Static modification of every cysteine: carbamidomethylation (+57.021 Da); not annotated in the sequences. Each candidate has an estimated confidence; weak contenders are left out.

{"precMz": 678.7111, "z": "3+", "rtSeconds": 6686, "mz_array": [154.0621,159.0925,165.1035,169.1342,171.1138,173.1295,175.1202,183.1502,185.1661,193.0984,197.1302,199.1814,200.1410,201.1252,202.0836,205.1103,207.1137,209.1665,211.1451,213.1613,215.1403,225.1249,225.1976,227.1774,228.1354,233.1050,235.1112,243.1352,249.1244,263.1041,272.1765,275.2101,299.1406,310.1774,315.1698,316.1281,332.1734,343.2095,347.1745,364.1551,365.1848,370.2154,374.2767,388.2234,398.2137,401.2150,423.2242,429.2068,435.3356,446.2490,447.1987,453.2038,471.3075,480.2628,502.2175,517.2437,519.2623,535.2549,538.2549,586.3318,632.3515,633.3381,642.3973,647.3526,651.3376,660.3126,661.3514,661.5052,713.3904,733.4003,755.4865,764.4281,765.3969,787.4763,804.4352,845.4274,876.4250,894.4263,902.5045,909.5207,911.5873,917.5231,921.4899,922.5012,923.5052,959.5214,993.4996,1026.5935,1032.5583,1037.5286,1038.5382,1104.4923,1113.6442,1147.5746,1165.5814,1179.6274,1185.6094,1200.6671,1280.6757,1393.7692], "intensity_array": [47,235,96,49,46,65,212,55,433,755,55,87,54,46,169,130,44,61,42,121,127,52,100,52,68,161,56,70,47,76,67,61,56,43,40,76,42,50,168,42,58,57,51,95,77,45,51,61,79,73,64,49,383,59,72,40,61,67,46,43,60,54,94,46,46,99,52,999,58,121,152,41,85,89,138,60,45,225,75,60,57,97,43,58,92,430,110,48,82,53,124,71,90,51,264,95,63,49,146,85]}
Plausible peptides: {"LVNSNILTFDLAFDPAKR": 0.99}
PTMs: none
Chemical formula: C93H148N24O27
Error: +8.3 ppm
Backbone bonds with an ion: 11 of 17
Measured neutral mass: 2033.111 Da
Matched peaks: 175.1202: y1, 185.1661: a2, 213.1613: b2, 310.1774: b3-17, 471.3075: y4, 586.3318: y5, 733.4003: y6, 804.4352: y7, 917.5231: y8, 921.4899: b17-18^2, 1032.5583: y9, 1179.6274: y10, 1280.6757: y11, 1393.7692: y12

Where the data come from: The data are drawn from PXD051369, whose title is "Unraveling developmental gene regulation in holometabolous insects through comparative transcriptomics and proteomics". The sample under study is from Bombyx mori. The sample: material: whole animal; time: egg, freshly laid (white); stage: egg. The sample was digested using trypsin. Instrument: Orbitrap Exploris 480 (fragmentation by HCD).